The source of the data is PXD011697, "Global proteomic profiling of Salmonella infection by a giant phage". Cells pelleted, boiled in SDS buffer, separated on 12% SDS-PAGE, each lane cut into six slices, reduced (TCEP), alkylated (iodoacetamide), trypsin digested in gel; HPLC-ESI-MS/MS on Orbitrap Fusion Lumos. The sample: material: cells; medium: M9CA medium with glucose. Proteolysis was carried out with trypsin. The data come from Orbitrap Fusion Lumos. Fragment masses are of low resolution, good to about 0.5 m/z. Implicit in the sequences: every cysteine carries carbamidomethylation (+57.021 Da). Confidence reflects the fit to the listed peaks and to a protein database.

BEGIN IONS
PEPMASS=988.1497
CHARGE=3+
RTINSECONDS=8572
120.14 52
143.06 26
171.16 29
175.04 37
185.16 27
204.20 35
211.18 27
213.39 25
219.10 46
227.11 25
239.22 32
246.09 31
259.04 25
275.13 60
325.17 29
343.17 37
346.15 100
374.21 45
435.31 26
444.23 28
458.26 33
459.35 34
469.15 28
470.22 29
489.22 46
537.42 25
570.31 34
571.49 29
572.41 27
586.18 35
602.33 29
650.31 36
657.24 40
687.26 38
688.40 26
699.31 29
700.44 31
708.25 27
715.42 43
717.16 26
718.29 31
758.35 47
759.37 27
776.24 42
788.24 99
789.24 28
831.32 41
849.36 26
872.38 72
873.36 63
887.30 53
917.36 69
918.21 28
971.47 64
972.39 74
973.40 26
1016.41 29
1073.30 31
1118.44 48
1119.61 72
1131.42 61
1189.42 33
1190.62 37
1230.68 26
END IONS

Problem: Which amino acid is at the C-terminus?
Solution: K = lysine.

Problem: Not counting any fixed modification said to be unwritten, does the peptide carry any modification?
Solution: None.

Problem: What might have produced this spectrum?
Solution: AVTADQAEWDTDEEVLAFVNADLIAAGK
Certainty: very high

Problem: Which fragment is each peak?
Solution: 120.14 [F immonium]; 143.06 [a2]; 171.16 [b2]; 204.20 [y2]; 275.13 [y3]; 325.17 [b4-H2O]; 343.17 [b4]; 346.15 [y4]; 458.26 [b5]; 459.35 [y5]; 586.18 [b6]; 657.24 [b7]; 687.26 [y7]; 758.35 [y8]; 759.37 [y8+i]; 831.32 [b15^2]; 872.38 [y9]; 887.30 [b16^2]; 971.47 [y10]; 972.39 [b9]; 973.40 [b9+i]; 1118.44 [y11]; 1189.42 [y22^2 or y12]

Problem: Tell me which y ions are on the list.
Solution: y2, y3, y4, y5, y7, y8, y9, y10 and y11.